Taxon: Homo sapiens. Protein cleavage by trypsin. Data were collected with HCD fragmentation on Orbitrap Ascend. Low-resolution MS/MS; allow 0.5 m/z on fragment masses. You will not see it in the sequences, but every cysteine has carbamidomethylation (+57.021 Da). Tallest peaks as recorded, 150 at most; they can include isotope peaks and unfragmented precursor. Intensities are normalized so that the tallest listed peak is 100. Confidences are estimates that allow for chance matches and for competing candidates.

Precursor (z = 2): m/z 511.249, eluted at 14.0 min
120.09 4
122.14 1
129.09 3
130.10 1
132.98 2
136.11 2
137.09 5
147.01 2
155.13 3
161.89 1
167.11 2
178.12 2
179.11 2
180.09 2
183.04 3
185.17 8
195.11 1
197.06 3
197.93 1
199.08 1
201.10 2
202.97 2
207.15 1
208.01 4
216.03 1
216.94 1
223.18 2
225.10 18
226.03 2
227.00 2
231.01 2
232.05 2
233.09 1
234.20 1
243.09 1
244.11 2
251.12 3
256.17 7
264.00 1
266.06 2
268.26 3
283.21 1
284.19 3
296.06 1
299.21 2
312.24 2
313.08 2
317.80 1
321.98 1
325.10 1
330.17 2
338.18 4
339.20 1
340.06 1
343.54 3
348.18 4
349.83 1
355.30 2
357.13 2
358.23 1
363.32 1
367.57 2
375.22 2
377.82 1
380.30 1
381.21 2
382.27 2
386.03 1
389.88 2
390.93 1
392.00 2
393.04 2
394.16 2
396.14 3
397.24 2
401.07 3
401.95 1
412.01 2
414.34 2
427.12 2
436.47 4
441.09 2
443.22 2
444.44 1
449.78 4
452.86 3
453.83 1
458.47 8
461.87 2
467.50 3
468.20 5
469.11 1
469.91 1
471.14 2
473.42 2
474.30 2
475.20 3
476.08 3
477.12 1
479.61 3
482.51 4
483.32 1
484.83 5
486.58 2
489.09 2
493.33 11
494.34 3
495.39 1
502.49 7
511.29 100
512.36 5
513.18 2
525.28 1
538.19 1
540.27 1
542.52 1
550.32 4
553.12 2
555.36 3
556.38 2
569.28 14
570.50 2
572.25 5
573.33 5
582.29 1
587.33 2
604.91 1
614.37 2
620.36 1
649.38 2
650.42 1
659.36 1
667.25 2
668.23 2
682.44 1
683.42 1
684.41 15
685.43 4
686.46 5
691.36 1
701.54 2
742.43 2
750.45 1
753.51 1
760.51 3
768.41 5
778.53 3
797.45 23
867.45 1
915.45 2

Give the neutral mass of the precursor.
Applying (m/z − 1.00728) × 2 yields 1020.483 Da.

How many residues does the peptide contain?
9 residues.

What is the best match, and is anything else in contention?
* SHLDSPEAR[Label:13C(6)15N(4)] [very high, 99%]

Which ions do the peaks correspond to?
185.17: y(1)
256.17: y(2)
569.28: y(5)
684.41: y(6)
797.45: y(7)
225.10: b(2)
338.18: b(3)
540.27: b(5)
167.11: y(1)-H2O
207.15: b(2)-H2O
197.06: a(2)
502.49: prec-H2O(2+)
685.43: y(6) M+1

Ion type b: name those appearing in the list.
b2, b3 and b5.